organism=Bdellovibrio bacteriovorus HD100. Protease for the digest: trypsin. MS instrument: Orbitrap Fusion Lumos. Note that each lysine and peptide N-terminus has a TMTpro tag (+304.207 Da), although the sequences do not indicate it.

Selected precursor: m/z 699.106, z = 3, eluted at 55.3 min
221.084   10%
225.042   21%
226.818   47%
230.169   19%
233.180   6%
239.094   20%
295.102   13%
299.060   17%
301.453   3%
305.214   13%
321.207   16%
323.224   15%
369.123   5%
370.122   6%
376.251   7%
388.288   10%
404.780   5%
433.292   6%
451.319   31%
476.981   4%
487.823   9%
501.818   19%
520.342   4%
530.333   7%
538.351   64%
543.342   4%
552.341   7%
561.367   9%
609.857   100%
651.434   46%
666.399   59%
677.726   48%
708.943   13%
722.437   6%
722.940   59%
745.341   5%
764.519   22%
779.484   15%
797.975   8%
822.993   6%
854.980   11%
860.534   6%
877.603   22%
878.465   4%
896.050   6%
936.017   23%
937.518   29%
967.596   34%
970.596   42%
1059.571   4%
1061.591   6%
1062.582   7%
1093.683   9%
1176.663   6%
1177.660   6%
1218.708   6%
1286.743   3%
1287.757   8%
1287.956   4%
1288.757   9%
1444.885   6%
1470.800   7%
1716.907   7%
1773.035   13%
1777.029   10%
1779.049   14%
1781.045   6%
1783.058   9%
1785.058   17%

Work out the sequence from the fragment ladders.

With m/z 699.106 and charge 3+, the precursor has a neutral mass of 2094.296 Da.

y ions read from the C-terminal end; the starting point is water plus a proton (19.018):
y1 451.319: +432.301 = K(+304.21)
y2 538.351: +87.032 = S
y3 651.434: +113.083 = L/I
y4 764.519: +113.085 = L/I
y5 877.603: +113.084 = L/I
y7 1093.683: +216.080 = possibly C + L/I, or D + T, or E + S (order not shown)
y9 1287.757: +194.074 = possibly G + H (order not shown)
The gap from the last y ion to the whole peptide (MH+) is 807.55, which corresponds to possibly A + K(+304.21), after taking off the terminal +304.21 (order not shown)

Take a proton (1.007) as the start and read the b series from the N-terminus:
b1 376.251: +375.244 = A with the terminal +304.21
b(n) 1218.708: +842.457 = unidentified residues
b(n) 1444.885: +226.177 = tentatively L/I + L/I
What is left from the last b ion to MH+ less water: 632.41 = unidentified residues

Given the precursor mass, the b ion at 376.251 and the y ion at 1287.757 break bonds that are 432.30 apart: K(+304.21)

Result: AK<gap 194.074><gap 216.080>LLLSK, incomplete where a mass is shown. Any L could be I.

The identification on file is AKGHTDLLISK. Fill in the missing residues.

GH accounts for the 194.074 gap (calc. 194.080).
TD accounts for the 216.080 gap (calc. 216.075).
Whole peptide: calculated 2094.298 Da, measured 2094.296.

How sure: 99%
Ion assignments: 305.214: whole tag; 376.251: b1; 404.780: b2^2; 433.292: b3^2; 451.319: y1; 501.818: b4^2; 520.342: y2-H2O; 538.351: y2; 543.342: b5-H2O^2; 552.341: b5^2; 609.857: b6^2; 651.434: y3; 666.399: b7^2; 722.940: b8^2; 764.519: y4; 779.484: b9^2; 822.993: b10^2; 860.534: y10^2; 877.603: y5; 1093.683: y7; 1218.708: b6; 1287.757: y9; 1288.757: y9 13C; 1444.885: b8